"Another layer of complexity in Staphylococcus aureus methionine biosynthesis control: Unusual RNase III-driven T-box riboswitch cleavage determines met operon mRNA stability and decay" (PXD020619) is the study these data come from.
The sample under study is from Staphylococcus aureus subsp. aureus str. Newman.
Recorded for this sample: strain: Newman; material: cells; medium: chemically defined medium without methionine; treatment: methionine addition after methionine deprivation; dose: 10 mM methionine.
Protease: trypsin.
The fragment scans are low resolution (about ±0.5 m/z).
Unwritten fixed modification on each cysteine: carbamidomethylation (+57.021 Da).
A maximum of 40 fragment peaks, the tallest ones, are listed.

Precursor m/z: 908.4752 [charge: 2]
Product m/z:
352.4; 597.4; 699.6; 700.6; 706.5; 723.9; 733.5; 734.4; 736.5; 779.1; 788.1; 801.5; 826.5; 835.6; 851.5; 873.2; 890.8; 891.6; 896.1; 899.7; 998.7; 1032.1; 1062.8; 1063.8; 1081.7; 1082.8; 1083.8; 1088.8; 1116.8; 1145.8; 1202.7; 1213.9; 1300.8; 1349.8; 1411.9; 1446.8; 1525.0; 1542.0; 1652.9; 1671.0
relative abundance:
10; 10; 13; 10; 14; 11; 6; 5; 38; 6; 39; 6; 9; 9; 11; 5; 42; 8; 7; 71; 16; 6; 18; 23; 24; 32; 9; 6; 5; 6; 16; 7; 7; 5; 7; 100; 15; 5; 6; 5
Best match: QLKPFGFFDYNALQK
Match probability: 0.99
PTMs: none
Monoisotopic mass: 1814.9356 Da
Error: +0.2 ppm
Bonds covered: 9 of 14
Source protein: Capsular polysaccharide synthesis enzyme CapG (capG, A0A0H3K5M7)
Neutral mass: 1814.936 Da
Fragment matches: 352.4 (b3-H2O); 597.4 (b5-NH3); 723.9 (y12²⁺); 736.5 (y6); 779.1 (y13-H2O²⁺); 788.1 (y13²⁺); 801.5 (b7-NH3); 826.5 (b14-H2O²⁺); 835.6 (b14²⁺ or y14-H2O²⁺); 851.5 (y7); 899.7 (precursor-H2O²⁺); 998.7 (y8); 1062.8 (b9-H2O); 1145.8 (y9); 1202.7 (y10); 1349.8 (y11); 1411.9 (b12-NH3); 1446.8 (y12); 1525.0 (b13-NH3); 1542.0 (b13); 1652.9 (b14-NH3); 1671.0 (y14-NH3)